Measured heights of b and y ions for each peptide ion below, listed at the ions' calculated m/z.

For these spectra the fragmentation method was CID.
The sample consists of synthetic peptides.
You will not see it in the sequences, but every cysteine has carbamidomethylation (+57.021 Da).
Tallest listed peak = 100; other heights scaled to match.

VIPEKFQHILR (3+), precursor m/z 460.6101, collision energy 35
(584.34 100) [y9++],
(213.16 11) [b2],
(471.29 1) [y7++],
(535.81 1) [y8++],
(288.20 1) [y2],
(175.12 1) [y1],
(407.24 1) [y6++],
(401.29 1) [y3],
(538.35 1) [y4],
(603.36 1) [b10++],
(490.27 1) [b8++],
(421.74 1) [b7++],
(640.88 1) [y10++],
(439.26 1) [b4],
(546.81 1) [b9++],
(813.47 1) [y6],
(941.57 1) [y7],
(666.40 1) [y5],
(269.68 1) [y4++],
(201.15 1) [y3++],
(284.18 1) [b5++],
(567.35 1) [b5],
(333.71 1) [y5++],
(842.48 1) [b7],
(979.54 1) [b8]

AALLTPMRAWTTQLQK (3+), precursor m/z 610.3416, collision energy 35
(730.89 100) [y12++],
(680.36 66) [y11++],
(787.43 50) [y13++],
(843.97 29) [y14++],
(470.30 11) [b5],
(256.17 10) [b3],
(369.25 9) [b4],
(566.32 7) [y9++],
(718.41 6) [y6],
(556.31 6) [b10++],
(841.96 6) [b15++],
(567.35 4) [b6],
(879.49 3) [y15++],
(516.31 3) [y4],
(463.27 2) [b9++],
(488.27 2) [y8++],
(617.36 2) [y5],
(904.49 2) [y7],
(698.39 2) [b7],
(657.36 2) [b12++],
(388.26 2) [y3],
(631.84 1) [y10++],
(359.71 1) [y6++],
(975.53 1) [y8],
(925.53 1) [b9],
(854.49 1) [b8],
(309.18 1) [y5++],
(275.17 1) [y2],
(1212.66 1) [b11],
(1131.63 1) [y9],
(1111.61 1) [b10],
(1441.76 1) [b13]

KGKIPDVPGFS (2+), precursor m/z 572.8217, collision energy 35
(520.30 100) [b10++],
(407.19 86) [y4],
(738.45 76) [b7],
(506.26 30) [y5],
(718.34 26) [y7],
(427.30 17) [b4],
(639.38 14) [b6],
(253.12 9) [y2],
(1016.54 8) [y10],
(892.53 6) [b9],
(418.26 4) [b8++],
(446.77 4) [b9++],
(314.22 4) [b3],
(831.42 3) [y8],
(835.50 2) [b8],
(1039.59 2) [b10],
(621.29 2) [y6],
(310.14 1) [y3],
(524.36 1) [b5],
(480.26 1) [y9++],
(320.19 1) [b6++],
(186.12 1) [b2],
(959.52 1) [y9],
(369.73 1) [b7++]

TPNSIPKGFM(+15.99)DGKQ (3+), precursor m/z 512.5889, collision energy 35
(695.35 100) [b13++],
(669.33 91) [y12++],
(717.86 57) [y13++],
(568.79 51) [y10++],
(612.31 49) [y11++],
(463.72 27) [y8++],
(602.79 26) [b11++],
(610.32 22) [b6],
(199.11 20) [b2],
(332.19 18) [y3],
(594.26 18) [y5],
(400.18 17) [b4],
(447.22 15) [y4],
(798.35 15) [y7],
(313.15 14) [b3],
(631.30 13) [b12++],
(1023.49 11) [y9],
(399.68 11) [y7++],
(398.22 10) [b8++],
(147.08 10) [y1],
(471.76 8) [b9++],
(738.41 5) [b7],
(371.17 5) [y6++],
(275.17 5) [y2],
(545.27 3) [b10++],
(741.32 2) [y6],
(795.44 2) [b8],
(926.44 1) [y8],
(942.50 1) [b9],
(1261.59 1) [b12],
(1089.54 1) [b10],
(1204.57 1) [b11],
(224.11 1) [y4++],
(1136.58 1) [y10]

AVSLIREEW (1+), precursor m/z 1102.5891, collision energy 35
(898.50 100) [b8],
(640.41 26) [b6],
(769.46 24) [b7],
(932.48 8) [y7],
(619.28 7) [y4],
(845.45 6) [y6],
(732.37 6) [y5],
(484.31 4) [b5],
(371.23 3) [b4],
(1031.55 1) [y8],
(334.14 1) [y2]

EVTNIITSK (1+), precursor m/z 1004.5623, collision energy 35
(557.29 100) [b5],
(448.28 89) [y4],
(776.45 63) [y7],
(670.38 62) [b6],
(771.42 31) [b7],
(335.19 24) [y3],
(561.36 22) [y5],
(858.46 19) [b8],
(675.40 19) [y6],
(875.52 14) [y8],
(444.21 13) [b4],
(330.17 5) [b3]

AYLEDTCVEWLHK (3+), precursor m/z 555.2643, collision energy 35
(715.34 100) [y11++],
(658.80 23) [y10++],
(235.11 8) [b2],
(594.28 5) [y9++],
(477.23 5) [b4],
(796.87 3) [y12++],
(348.19 3) [b3],
(712.38 1) [y5],
(583.34 1) [y4],
(759.34 1) [b12++],
(486.24 1) [y7++],
(592.26 1) [b5],
(284.17 1) [y2],
(199.13 1) [y3++],
(397.26 1) [y3],
(811.45 1) [y6],
(693.31 1) [b6],
(406.23 1) [y6++],
(292.17 1) [y4++],
(1072.52 1) [y8],
(853.34 1) [b7],
(952.41 1) [b8],
(1081.45 1) [b9],
(1187.55 1) [y9],
(971.48 1) [y7],
(1316.59 1) [y10],
(1267.53 1) [b10]

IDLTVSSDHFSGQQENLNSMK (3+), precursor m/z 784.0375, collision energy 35
(904.90 100) [y16++],
(1061.50 65) [y19++],
(954.43 62) [y17++],
(1004.96 54) [y18++],
(861.38 19) [y15++],
(758.36 16) [b14++],
(706.36 16) [y6],
(936.44 14) [b17++],
(835.40 13) [y7],
(542.32 11) [b5],
(963.46 10) [y8],
(822.88 8) [b15++],
(760.35 7) [y13++],
(443.25 7) [b4],
(691.82 6) [y12++],
(618.29 6) [y11++],
(1235.57 6) [y11],
(817.86 6) [y14++],
(1119.01 5) [y20++],
(1148.54 5) [y10],
(879.90 5) [b16++],
(694.33 5) [b13++],
(479.23 5) [y4],
(629.35 5) [b6],
(482.23 4) [y8++],
(601.79 4) [b11++],
(993.46 4) [b18++],
(365.19 4) [y3],
(1202.57 4) [b11],
(1036.98 3) [b19++],
(1102.50 3) [b20++],
(229.12 3) [b2],
(342.20 3) [b3],
(831.41 3) [b8],
(716.38 3) [b7],
(592.31 2) [y5],
(1259.59 2) [b12],
(546.26 2) [y9++],
(968.47 2) [b9],
(558.27 2) [b10++],
(574.77 2) [y10++],
(278.15 2) [y2],
(353.68 2) [y6++],
(1115.54 2) [b10],
(630.30 1) [b12++],
(1387.65 1) [b13],
(418.20 1) [y7++],
(1091.52 1) [y9],
(240.12 1) [y4++],
(1644.75 1) [b15]

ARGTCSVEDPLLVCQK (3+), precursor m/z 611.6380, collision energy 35
(699.86 100) [b13++],
(650.32 100) [b12++],
(429.25 84) [y7++],
(488.71 74) [b9++],
(435.20 62) [y3],
(534.27 61) [y4],
(593.78 50) [b11++],
(857.49 40) [y7],
(976.42 36) [b9],
(647.35 32) [y5],
(486.76 28) [y8++],
(551.28 25) [y9++],
(972.52 23) [y8],
(732.35 22) [b7],
(600.82 22) [y10++],
(843.90 21) [b15++],
(861.39 19) [b8],
(431.20 18) [b8++],
(803.38 16) [y14++],
(366.68 14) [b7++],
(1101.56 13) [y9],
(760.44 12) [y6],
(537.24 10) [b10++],
(779.87 7) [b14++],
(546.25 7) [b5],
(633.28 6) [b6],
(324.18 5) [y5++],
(644.33 4) [y11++],
(774.87 3) [y13++],
(275.17 3) [y2],
(386.21 2) [b4],
(1186.55 2) [b11],
(317.14 2) [b6++],
(228.15 2) [b2],
(724.35 2) [y12++],
(380.72 1) [y6++],
(285.17 1) [b3],
(881.43 1) [y15++],
(218.10 1) [y3++],
(1299.64 1) [b12],
(1200.63 1) [y10]

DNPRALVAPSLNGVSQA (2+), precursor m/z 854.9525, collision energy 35
(837.46 100) [b8],
(766.42 91) [b7],
(943.48 73) [y10],
(872.45 61) [y9],
(740.42 38) [y15++],
(810.43 36) [b16++],
(667.35 12) [b6],
(1404.76 11) [b14],
(702.88 10) [b14++],
(797.44 8) [y16++],
(1042.55 8) [y11],
(1134.63 7) [b11],
(746.40 7) [b15++],
(575.28 6) [y6],
(775.39 6) [y8],
(305.15 5) [y3],
(1491.79 5) [b15],
(653.35 4) [b13++],
(1248.67 4) [b12],
(1382.78 3) [y14],
(1021.54 3) [b10],
(554.27 3) [b5],
(483.23 3) [b4],
(688.36 2) [y7],
(934.51 2) [b9],
(1226.67 2) [y13],
(1155.64 2) [y12],
(461.24 1) [y5],
(1305.69 1) [b13],
(511.27 1) [b10++],
(404.21 1) [y4],
(1479.83 1) [y15],
(419.23 1) [b8++],
(327.13 1) [b3]

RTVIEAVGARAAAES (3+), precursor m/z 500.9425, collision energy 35
(698.39 100) [b14++],
(598.35 98) [b12++],
(599.35 82) [b5],
(633.87 32) [b13++],
(448.20 31) [y5],
(449.26 24) [b9++],
(306.13 18) [y3],
(385.23 13) [b7++],
(670.39 10) [b6],
(451.74 8) [y10++],
(732.36 7) [y8],
(527.31 7) [b10++],
(416.22 5) [y9++],
(335.70 5) [b6++],
(562.83 5) [b11++],
(604.30 4) [y6],
(235.09 4) [y2],
(357.22 3) [b3],
(470.31 3) [b4],
(675.34 3) [y7],
(377.17 2) [y4],
(366.69 2) [y8++],
(769.46 2) [b7],
(897.52 2) [b9],
(300.18 1) [b5++],
(516.26 1) [y11++],
(572.80 1) [y12++],
(831.43 1) [y9],
(826.48 1) [b8],
(338.17 1) [y7++],
(622.34 1) [y13++],
(258.16 1) [b2],
(902.47 1) [y10],
(1053.62 1) [b10]

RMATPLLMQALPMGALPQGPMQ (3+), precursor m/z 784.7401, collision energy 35
(756.40 100) [b14++],
(848.46 95) [b16++],
(1126.54 76) [y11],
(557.29 74) [b5],
(557.30 74) [b10++],
(657.30 67) [y6],
(1103.57 47) [b21++],
(613.84 43) [b11++],
(770.39 33) [y7],
(961.01 23) [b18++],
(670.37 15) [b6],
(989.53 15) [b19++],
(727.89 14) [b13++],
(457.75 13) [b8++],
(914.50 12) [b8],
(1226.67 10) [b11],
(521.78 10) [b9++],
(791.92 9) [b15++],
(1239.62 7) [y12],
(898.45 7) [y9],
(1029.49 7) [y10],
(432.19 6) [y4],
(1113.59 6) [b10],
(1438.72 6) [y14],
(392.23 5) [b7++],
(460.23 4) [b4],
(841.42 4) [y8],
(1310.66 4) [y13],
(560.25 3) [y5],
(1042.55 3) [b9],
(375.17 2) [y3],
(1038.05 2) [b20++],
(278.12 1) [y2],
(359.19 1) [b3],
(335.69 1) [b6++],
(1569.76 1) [y15],
(1323.73 1) [b12],
(1695.91 1) [b16],
(279.15 1) [b5++],
(1582.83 1) [b15]

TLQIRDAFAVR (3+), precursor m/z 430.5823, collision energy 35
(538.30 100) [y9++],
(474.27 24) [y8++],
(215.14 17) [b2],
(492.29 7) [y4],
(399.73 7) [b7++],
(345.22 6) [y3],
(417.73 6) [y7++],
(594.85 5) [y10++],
(343.20 3) [b3],
(473.26 2) [b8++],
(306.70 2) [b5++],
(246.65 2) [y4++],
(274.19 2) [y2],
(678.36 2) [y6],
(563.33 1) [y5],
(364.21 1) [b6++],
(456.28 1) [b4],
(798.45 1) [b7],
(508.78 1) [b9++],
(175.12 1) [y1],
(282.17 1) [y5++],
(727.41 1) [b6],
(612.38 1) [b5],
(558.31 1) [b10++],
(173.12 1) [y3++],
(339.68 1) [y6++],
(945.52 1) [b8],
(1016.55 1) [b9],
(834.46 1) [y7],
(947.54 1) [y8]